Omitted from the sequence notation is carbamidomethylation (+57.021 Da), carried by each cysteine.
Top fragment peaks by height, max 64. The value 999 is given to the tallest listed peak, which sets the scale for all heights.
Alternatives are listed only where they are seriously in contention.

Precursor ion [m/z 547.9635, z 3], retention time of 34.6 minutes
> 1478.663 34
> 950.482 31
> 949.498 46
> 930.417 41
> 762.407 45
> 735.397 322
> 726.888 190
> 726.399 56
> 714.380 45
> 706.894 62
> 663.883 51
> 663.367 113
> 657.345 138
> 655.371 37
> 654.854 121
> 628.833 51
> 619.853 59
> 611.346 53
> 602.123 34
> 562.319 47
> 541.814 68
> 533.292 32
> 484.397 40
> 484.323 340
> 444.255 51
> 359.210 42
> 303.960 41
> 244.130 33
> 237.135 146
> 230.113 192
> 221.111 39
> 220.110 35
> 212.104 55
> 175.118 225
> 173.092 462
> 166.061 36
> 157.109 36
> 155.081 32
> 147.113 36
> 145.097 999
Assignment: TAGSSGVTAGRPRPTAR
Est. probability: 0.90
Could also be: none in contention
Calculated monoisotopic mass: 1640.8707 Da; Precursor mass error: -1.2 ppm; Matched intensity: 71%; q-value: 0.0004; From protein: Protein-lysine 6-oxidase (LOX, P28300); Protein positions: 106-122; Organism: Homo sapiens; Observed mass: 1640.869 Da
Fragment ions: 175.12 [y1] | 444.26 [y4] | 541.81 [y10 2+] | 619.85 [y12 2+] | 663.37 [y13 2+] | 706.89 [y14 2+] | 735.40 [y15 2+] | 173.09 [b2] | 230.11 [b3] | 157.11 [y1-H2O] | 533.29 [y10-NH3 2+] | 611.35 [y12-NH3 2+] | 654.85 [y13-NH3 2+] | 726.40 [y15-H2O 2+] | 726.89 [y15-NH3 2+] | 762.41 [y16-NH3 2+] | 155.08 [b2-H2O] | 212.10 [b3-H2O] | 145.10 [a2] | 244.13 [internal SGV]

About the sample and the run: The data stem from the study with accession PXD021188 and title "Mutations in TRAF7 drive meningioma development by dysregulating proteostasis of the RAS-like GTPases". Source organism: Homo sapiens. Experimental condition: material: primary meningeal cells; extract: tryptic digest, total proteome. The proteins underwent trypsin digestion. The measurements were made on Q Exactive HF.